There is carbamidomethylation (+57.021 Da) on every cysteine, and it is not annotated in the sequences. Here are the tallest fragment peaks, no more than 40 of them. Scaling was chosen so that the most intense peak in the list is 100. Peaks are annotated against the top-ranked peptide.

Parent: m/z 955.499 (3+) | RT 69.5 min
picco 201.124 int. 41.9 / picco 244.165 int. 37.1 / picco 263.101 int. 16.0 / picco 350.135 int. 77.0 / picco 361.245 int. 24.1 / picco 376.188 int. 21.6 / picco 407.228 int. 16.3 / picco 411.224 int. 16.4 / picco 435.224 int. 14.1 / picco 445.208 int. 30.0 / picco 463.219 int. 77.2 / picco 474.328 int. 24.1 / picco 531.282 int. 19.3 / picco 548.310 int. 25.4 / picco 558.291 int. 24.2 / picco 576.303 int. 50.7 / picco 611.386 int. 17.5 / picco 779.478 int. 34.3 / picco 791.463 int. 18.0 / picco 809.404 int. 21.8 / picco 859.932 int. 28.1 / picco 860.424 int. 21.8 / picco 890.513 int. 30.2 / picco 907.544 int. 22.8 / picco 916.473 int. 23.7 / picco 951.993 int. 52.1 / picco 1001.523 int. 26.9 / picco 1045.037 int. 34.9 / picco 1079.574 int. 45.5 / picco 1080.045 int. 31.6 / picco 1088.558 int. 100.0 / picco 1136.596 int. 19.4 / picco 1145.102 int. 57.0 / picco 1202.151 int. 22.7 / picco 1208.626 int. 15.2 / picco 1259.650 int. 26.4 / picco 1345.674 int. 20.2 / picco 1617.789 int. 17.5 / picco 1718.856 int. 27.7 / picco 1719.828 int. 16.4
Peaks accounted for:
* 361.25 = y3
* 474.33 = y4
* 611.39 = y5
* 779.48 = y7
* 907.54 = y8
* 1079.57 = y10
* 1208.63 = y11
* 1345.67 = y12
* 1617.79 = y15
* 809.40 = y15^2+
* 1718.86 = y16
* 859.93 = y16^2+
* 916.47 = y17^2+
* 951.99 = y18^2+
* 1001.52 = y19^2+
* 1045.04 = y20^2+
* 1088.56 = y21^2+
* 1145.10 = y22^2+
* 201.12 = b2
* 463.22 = b4
* 576.30 = b5
* 890.51 = y8-17
* 531.28 = y10-18^2+
* 1080.05 = y21-17^2+
* 1136.60 = y22-17^2+
* 445.21 = b4-18
* 558.29 = b5-18
* 435.22 = a4
* 548.31 = a5
* 263.10 = FD internal
* 350.14 = SFD internal
* 376.19 = FDL internal
Leading candidate: ISFDLLSSVALTGTNHEGDQPAHLTLK
Confidence: almost certain, 99%
Elemental formula: C126H202N34O42 | Explained intensity: 86% | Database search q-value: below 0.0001 | Protein's organism: Drosophila melanogaster | Precursor neutral mass: 2863.475 Da | Residues whose order the peaks leave open: I1-S2, F3-D4, G13-N15, G18-D19, P21-A22, T25-K27

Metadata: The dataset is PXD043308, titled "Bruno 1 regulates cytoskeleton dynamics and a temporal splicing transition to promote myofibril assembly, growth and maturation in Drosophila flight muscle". The sample analysed here came from Drosophila melanogaster. Experimental condition: material: flight muscle. The proteins were cleaved with trypsin. Recorded with HCD fragmentation (instrument: Q Exactive HF).